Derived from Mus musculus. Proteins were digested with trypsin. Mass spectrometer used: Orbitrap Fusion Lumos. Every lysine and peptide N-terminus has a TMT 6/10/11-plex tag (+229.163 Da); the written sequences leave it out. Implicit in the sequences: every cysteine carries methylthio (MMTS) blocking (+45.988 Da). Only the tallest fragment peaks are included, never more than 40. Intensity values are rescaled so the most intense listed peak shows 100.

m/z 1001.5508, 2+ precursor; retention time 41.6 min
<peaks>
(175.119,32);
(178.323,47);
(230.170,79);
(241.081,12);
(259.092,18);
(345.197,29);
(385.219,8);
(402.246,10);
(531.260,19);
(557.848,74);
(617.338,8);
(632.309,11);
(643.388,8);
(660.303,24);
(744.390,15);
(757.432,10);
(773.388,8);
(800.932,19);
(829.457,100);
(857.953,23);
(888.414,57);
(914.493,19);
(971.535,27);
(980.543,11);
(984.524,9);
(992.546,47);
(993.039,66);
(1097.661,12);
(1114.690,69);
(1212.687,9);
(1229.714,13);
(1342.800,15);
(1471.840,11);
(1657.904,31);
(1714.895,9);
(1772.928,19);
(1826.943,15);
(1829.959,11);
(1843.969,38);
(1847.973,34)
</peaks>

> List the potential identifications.
* DGEEIDKNQINIR [secure, 99%]

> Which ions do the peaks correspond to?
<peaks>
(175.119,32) [y1];
(178.323,47) [?];
(230.170,79) [tag ion];
(241.081,12) [internal EE-H2O];
(259.092,18) [internal EE];
(345.197,29) [b1];
(385.219,8) [y3-NH3];
(402.246,10) [y3];
(531.260,19) [b3];
(557.848,74) [y7^2+];
(617.338,8) [?];
(632.309,11) [a4];
(643.388,8) [y5];
(660.303,24) [b4];
(744.390,15) [b9^2+];
(757.432,10) [y6];
(773.388,8) [b5];
(800.932,19) [b10^2+];
(829.457,100) [y12^2+];
(857.953,23) [b11^2+];
(888.414,57) [b6];
(914.493,19) [b12^2+];
(971.535,27) [?];
(980.543,11) [?];
(984.524,9) [?];
(992.546,47) [prec-H2O^2+];
(993.039,66) [prec-NH3^2+];
(1097.661,12) [y7-NH3];
(1114.690,69) [y7];
(1212.687,9) [y8-NH3];
(1229.714,13) [y8];
(1342.800,15) [y9];
(1471.840,11) [y10];
(1657.904,31) [y12];
(1714.895,9) [b11];
(1772.928,19) [?];
(1826.943,15) [?];
(1829.959,11) [?];
(1843.969,38) [?];
(1847.973,34) [?]
</peaks>

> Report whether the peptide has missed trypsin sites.
Yes; the enzyme missed 1, after K7.